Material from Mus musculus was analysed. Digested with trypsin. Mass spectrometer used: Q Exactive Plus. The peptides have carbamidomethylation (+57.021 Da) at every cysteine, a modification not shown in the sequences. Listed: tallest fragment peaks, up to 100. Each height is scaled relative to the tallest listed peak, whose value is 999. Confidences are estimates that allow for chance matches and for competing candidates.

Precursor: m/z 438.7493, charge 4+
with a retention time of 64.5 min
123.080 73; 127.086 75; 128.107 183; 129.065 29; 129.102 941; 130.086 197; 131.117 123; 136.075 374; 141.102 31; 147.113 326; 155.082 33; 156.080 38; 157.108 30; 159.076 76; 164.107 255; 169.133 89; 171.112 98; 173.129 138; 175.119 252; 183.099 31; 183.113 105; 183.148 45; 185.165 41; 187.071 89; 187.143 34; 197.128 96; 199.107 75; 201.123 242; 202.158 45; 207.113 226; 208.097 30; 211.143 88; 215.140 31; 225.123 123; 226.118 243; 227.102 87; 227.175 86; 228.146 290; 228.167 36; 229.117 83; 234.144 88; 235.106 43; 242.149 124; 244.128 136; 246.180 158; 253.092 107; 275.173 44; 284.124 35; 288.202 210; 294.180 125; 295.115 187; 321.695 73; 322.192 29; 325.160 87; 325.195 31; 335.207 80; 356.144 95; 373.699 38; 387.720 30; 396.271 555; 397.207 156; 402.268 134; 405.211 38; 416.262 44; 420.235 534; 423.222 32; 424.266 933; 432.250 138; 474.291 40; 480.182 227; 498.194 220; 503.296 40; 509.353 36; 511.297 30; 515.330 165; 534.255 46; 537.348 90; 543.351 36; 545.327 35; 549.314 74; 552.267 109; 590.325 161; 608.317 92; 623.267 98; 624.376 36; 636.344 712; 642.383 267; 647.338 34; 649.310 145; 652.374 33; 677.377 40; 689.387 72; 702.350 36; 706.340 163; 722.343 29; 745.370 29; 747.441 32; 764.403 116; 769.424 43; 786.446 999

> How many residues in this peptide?
Length: 16 residues.

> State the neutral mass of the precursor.
1750.968 Da, i.e. (m/z − 1.00728) × 4.

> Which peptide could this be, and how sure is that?
* RAPVIDADKPVSSQLR (prob. 99%)

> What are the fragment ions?
y1 (175.119), y2 (288.202), y3 (416.262), y4 (503.296), y5 (590.325), y6 (689.387), y7 (786.446), y11^2+ (608.317), b2 (228.146), b3 (325.195), b4 (424.266), b5 (537.348), b6 (652.374), y1-H2O (157.108), y7-NH3 (769.424), a4 (396.271), a5 (509.353)